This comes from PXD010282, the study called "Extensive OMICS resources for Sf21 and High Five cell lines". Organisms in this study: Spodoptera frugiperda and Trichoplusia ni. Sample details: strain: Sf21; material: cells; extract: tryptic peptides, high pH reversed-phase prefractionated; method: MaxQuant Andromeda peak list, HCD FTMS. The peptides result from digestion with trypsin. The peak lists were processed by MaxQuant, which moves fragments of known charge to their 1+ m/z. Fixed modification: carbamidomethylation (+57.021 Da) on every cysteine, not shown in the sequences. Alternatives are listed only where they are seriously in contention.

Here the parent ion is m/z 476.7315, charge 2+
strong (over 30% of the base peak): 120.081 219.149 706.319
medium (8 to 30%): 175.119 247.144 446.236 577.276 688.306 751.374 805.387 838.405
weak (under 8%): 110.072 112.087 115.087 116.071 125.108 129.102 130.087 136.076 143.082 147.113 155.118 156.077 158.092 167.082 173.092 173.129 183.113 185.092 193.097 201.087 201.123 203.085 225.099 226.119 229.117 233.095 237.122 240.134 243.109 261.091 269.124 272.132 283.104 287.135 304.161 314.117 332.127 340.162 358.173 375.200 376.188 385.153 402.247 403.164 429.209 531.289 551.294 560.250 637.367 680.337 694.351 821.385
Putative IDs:
1. FVEMAAER: 99%
PTMs: none | Elemental formula: C41H65N11O13S | Calculated mass: 951.4484 Da | Error: +0.0 ppm | Cleavages seen: 7 of 7 | From protein: Aldehyde dehydrogenase, mitochondrial (LOC118273932, A0A2H1VQY3) | Location: 327-334 | Taxon: Spodoptera frugiperda | Measured neutral mass: 951.448 Da
Fragment assignments: immonium R-NH3 at 112.09, AA-CO internal at 115.09, immonium F at 120.08, AA internal at 143.08, y1-NH3 at 158.09, AE-CO internal at 173.09, y1 at 175.12, AE internal at 201.09, VE-CO internal at 201.12, MA internal at 203.09, a2 at 219.15, VE internal at 229.12, EM-CO internal at 233.10, b2 at 247.14, EM internal at 261.09, y2-NH3 at 287.14, y2 at 304.16, EMA-H2O internal at 314.12, EMA internal at 332.13, b3-H2O at 358.17, y3 at 375.20, b3 at 376.19, EMAA internal at 403.16, y4-NH3 at 429.21, y4 at 446.24, b5-H2O at 560.25, y5 at 577.28, y6-H2O at 688.31, y6 at 706.32, y7 at 805.39